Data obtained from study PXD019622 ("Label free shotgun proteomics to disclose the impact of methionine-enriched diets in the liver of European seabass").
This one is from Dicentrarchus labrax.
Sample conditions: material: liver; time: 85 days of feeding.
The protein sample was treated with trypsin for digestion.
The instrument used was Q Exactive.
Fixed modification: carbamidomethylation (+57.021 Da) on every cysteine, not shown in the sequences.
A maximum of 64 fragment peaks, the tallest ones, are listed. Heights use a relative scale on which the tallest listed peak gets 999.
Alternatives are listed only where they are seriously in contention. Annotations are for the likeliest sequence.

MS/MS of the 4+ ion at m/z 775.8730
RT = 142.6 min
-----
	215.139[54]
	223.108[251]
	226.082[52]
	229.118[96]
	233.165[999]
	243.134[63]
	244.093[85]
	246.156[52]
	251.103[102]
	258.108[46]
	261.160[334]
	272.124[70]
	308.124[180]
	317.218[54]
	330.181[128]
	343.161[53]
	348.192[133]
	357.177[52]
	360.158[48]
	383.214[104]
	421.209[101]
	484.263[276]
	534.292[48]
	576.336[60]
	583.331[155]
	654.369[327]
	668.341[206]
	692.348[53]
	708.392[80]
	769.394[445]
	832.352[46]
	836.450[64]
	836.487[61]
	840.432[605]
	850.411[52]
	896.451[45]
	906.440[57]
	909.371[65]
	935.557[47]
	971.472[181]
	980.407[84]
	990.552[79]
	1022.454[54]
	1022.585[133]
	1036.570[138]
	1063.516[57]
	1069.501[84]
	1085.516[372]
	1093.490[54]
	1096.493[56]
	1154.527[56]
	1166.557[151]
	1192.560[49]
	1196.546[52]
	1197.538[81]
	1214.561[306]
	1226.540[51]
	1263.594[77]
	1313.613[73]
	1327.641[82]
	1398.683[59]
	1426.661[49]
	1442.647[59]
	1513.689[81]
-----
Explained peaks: 246.156 [y2 +AR]; 383.214 [y3 +H]; 484.263 [y4 +T]; 583.331 [y5 +V]; 654.369 [y6 +A]; 769.394 [y7 +D]; 840.432 [y8 +A]; 971.472 [y9 +M]; 1085.516 [y10 +N]; 1214.561 [y11 +E]; 1327.641 [y12 +I]; 1398.683 [y13 +A]; 261.160 [b2 +FL]; 348.192 [b3 +S]; 1166.557 [b22^2]; 1196.546 [y11-H2O]; 1197.538 [y11-NH3]; 330.181 [b3-H2O]; 233.165 [a2]; 215.139 [int IE-CO]; 223.108 [int SY-CO]; 226.082 [int EN-H2O]; 229.118 [int ID]; 243.134 [int IE]; 244.093 [int EN]; 251.103 [int SY]; 258.108 [int ADA]; 272.124 [int EAA]; 308.124 [int SYG]; 343.161 [int EAAA]; 357.177 [int IEN]; 421.209 [int LSYG]
Proposed sequence: FLSYGLIDANHEAAAEAIENMADAVTHAR
Confidence: near certain
Mods: none; Molecular formula: C134H206N38O45S; Matched intensity: 73%; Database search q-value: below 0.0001; Order not shown by the fragments: F1-L2, Y4-E16, A28-R29